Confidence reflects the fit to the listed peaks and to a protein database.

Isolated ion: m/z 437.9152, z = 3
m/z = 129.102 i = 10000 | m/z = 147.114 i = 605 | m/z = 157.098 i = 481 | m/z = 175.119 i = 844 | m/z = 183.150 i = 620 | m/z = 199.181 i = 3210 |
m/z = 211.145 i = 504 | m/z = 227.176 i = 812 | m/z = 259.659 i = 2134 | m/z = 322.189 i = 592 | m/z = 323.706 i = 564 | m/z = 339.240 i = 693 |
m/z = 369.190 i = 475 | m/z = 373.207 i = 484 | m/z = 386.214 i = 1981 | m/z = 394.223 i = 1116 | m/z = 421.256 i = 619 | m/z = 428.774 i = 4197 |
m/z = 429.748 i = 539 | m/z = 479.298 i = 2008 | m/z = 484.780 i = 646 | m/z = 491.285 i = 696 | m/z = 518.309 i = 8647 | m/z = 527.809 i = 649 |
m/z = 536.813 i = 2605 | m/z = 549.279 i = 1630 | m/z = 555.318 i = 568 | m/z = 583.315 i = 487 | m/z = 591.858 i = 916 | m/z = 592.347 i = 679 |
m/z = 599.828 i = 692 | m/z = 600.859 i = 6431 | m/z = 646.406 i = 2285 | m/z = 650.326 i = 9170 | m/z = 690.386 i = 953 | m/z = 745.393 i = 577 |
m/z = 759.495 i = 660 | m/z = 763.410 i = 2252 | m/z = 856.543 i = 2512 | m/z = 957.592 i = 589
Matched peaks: y1 +K (147.114), y5 (491.285), y9(2+) (484.780), y11(2+) +TE (599.828), b11(2+) (583.315), y1-18 (129.102)
Sequence: ITEHQVISVTGK
Reliability: fairly high, 90%
Competing matches: none
Formula: C57H98N16O19; Monoisotopic mass: 1310.7194 Da; Precursor mass error: +3.3 ppm; Explained intensity: 17%; Bonds covered: 4 of 11; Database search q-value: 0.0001; Protein: IMP cyclohydrolase (purO, Q6LXN9); Location: 155-166; Protein's organism: Methanococcus maripaludis; Order not fixed by the main ion series: T2-E3, H4-I7, S8-G11
Likely also present: IKDTPIKPVFR (3+), giving y1 (175.119), y2 (322.189), y3 (421.256), y4 (518.309), b5 (555.318), y5 (646.406), y6 (759.495), y7 (856.543), y8 (957.592)

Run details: The study's record names Nitratidesulfovibrio vulgaris str. Hildenborough and Methanococcus maripaludis S2. Enzyme used for proteolysis: trypsin. Instrument: Orbitrap Exploris 480, HCD.